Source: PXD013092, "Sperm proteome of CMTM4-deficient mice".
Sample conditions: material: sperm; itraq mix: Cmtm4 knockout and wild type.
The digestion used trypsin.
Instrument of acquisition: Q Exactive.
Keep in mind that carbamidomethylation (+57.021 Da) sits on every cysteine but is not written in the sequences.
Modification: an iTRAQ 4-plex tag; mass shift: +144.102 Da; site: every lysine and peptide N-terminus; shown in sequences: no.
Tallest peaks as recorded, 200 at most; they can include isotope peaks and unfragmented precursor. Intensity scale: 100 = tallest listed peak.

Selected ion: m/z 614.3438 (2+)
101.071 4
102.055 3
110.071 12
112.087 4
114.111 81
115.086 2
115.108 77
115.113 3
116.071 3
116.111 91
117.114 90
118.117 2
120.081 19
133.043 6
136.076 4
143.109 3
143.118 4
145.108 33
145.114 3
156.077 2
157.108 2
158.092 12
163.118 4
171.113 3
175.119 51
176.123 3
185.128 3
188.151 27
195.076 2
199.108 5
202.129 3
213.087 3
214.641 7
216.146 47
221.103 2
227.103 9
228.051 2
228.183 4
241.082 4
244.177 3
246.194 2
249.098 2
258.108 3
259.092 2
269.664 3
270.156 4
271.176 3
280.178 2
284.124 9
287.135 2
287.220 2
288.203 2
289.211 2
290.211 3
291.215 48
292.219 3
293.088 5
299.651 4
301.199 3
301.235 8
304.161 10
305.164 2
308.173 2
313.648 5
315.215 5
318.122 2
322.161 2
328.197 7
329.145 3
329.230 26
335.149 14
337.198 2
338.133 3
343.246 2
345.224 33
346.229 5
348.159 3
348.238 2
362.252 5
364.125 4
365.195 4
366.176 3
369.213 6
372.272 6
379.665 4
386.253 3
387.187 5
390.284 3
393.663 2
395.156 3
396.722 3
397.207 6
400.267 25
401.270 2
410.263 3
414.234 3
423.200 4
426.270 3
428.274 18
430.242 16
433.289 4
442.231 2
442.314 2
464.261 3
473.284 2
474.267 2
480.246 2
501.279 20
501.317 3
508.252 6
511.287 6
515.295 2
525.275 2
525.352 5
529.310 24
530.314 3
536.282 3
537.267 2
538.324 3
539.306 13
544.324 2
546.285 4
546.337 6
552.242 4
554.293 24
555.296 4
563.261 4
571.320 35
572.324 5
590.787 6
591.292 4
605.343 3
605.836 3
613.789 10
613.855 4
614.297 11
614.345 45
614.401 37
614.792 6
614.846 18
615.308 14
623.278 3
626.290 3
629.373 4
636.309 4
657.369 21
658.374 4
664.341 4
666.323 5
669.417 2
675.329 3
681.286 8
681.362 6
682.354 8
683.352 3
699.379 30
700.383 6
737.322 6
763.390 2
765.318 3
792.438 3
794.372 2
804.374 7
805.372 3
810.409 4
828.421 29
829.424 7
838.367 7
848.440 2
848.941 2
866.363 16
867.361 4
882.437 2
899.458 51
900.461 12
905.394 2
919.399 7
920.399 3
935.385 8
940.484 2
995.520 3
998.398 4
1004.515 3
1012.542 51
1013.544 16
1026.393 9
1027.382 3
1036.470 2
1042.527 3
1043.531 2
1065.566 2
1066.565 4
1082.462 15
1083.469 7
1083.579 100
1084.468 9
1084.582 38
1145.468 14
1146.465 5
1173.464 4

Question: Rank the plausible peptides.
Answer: ALAEQPEGLR
Chance of being right: 99%

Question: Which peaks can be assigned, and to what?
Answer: 101.07 is imm Q | 102.06 is imm E | 112.09 is imm R-NH3 | 114.11 is reporter ion | 115.11 is reporter ion | 115.11 is reporter ion | 116.11 is reporter ion | 117.11 is reporter ion | 118.12 is reporter ion 13C | 143.12 is internal GL-CO | 145.11 is cleaved tag | 157.11 is y1-H2O | 158.09 is y1-NH3 | 171.11 is internal GL | 175.12 is y1 | 176.12 is y1 13C | 185.13 is internal LA | 188.15 is a1 | 199.11 is internal PE-CO | 216.15 is b1 | 227.10 is internal PE | 258.11 is internal EQ | 271.18 is y2-NH3 | 284.12 is internal PEG | 288.20 is y2 | 301.24 is a2 | 328.20 is y3-NH3 | 329.15 is internal AEQ | 329.23 is b2 | 345.22 is y3 | 346.23 is y3 13C | 372.27 is a3 | 397.21 is internal PEGL | 400.27 is b3 | 401.27 is b3 13C | 442.23 is internal LAEQ | 474.27 is y4 | 501.32 is a4 | 529.31 is b4 | 530.31 is b4 13C | 554.29 is y5-NH3 | 555.30 is y5-NH3 13C | 571.32 is y5 | 572.32 is y5 13C | 605.34 is precursor-H2O++ | 605.84 is precursor-NH3++ | 614.35 is precursor++ | 614.85 is precursor++ 13C | 629.37 is a5 | 657.37 is b5 | 658.37 is b5 13C | 681.36 is y6-H2O | 682.35 is y6-NH3 | 683.35 is y6-NH3 13C | 699.38 is y6 | 700.38 is y6 13C | 810.41 is y7-H2O | 828.42 is y7 | 829.42 is y7 13C | 882.44 is y8-NH3 | 899.46 is y8 | 900.46 is y8 13C | 940.48 is b8 | 995.52 is y9-NH3 | 1012.54 is y9 | 1013.54 is y9 13C

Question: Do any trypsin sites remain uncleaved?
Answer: There are none.

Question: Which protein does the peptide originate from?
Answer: Prominin-2 (Prom2, Q3UUY6), residues 377 to 386.